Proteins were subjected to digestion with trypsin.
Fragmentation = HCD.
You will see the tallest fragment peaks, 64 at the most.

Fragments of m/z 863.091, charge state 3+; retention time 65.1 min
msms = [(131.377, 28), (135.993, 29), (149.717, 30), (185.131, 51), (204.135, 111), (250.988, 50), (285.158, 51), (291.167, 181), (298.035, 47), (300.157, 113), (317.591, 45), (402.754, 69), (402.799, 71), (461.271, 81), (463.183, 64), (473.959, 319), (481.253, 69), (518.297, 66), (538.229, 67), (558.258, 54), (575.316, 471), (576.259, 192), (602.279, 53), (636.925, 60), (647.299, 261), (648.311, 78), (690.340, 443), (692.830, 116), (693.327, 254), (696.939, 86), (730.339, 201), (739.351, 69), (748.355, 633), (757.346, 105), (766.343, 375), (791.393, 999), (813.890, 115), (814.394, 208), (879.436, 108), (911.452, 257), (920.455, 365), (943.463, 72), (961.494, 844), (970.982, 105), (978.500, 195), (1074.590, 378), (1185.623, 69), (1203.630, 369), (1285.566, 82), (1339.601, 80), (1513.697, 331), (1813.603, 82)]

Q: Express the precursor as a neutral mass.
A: Neutral mass = 3 × (m/z − 1.00728) = 2586.251 Da.

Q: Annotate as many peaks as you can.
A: y2 +GK at 204.135, y3 +S at 291.167, y5 +GL at 461.271, y6 +G at 518.297, y7 +G at 575.316, y8 +D at 690.340, y9 +T at 791.393, y11 +VA at 961.494, y11^2 at 481.253, y12 +I at 1074.590, y13 +E at 1203.630, y18^2 at 920.455, y19^2 +T at 970.982, b2 +AL at 185.131, b3 +D at 300.157, b5 +FE at 576.259, b6 +A at 647.299, b7 +T at 748.355, b11 at 1285.566, b13 +VE at 1513.697, y13-18 at 1185.623, y18-18^2 at 911.452, b5-18 at 558.258, b7-18 at 730.339, internal GGGL at 285.158, internal DFEA at 463.183, internal PYYN at 538.229, internal PYYNVE at 766.343

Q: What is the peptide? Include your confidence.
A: ALDFEATPYYNVEIVATDGGGLSGK
How sure: 99%

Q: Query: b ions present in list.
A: b2, b3, b5, b6, b7, b11 and b13.